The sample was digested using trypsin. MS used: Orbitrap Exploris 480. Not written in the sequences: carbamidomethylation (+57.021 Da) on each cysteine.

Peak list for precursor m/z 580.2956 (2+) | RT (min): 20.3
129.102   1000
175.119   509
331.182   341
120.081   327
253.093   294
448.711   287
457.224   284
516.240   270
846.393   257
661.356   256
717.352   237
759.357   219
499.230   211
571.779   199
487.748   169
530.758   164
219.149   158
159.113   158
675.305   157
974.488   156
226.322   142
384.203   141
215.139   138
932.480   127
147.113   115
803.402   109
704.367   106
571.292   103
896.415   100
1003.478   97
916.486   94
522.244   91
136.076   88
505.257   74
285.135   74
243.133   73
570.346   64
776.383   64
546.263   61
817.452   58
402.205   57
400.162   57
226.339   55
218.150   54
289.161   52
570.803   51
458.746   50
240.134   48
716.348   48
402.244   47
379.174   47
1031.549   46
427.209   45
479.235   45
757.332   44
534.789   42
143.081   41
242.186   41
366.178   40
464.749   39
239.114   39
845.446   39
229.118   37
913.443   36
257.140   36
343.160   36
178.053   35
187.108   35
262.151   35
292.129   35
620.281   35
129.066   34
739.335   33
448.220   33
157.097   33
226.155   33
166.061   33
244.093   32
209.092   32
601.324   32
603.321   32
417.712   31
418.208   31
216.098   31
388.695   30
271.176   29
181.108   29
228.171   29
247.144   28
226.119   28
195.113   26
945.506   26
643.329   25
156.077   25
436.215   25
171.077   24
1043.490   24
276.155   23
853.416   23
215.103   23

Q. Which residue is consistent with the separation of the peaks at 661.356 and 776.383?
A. Spacing 115.027 -> aspartate (D), residue mass 115.027.

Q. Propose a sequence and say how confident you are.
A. VFHDGCLRR (98%)

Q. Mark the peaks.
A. 175.119: y1, 661.356: y5, 331.182: y5++, 776.383: y6, 388.695: y6++, 913.443: y7, 457.224: y7++, 530.758: y8++, 247.144: b2, 384.203: b3, 499.230: b4, 759.357: y6-NH3, 896.415: y7-NH3, 448.220: y7-H2O++, 448.711: y7-NH3++, 1043.490: y8-NH3, 522.244: y8-NH3++, 219.149: a2, 571.292: precursor-H2O++, 571.779: precursor-NH3++, 400.162: int(FHD), 120.081: immonium F

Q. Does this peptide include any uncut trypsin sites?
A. Uncut after R8; total 1.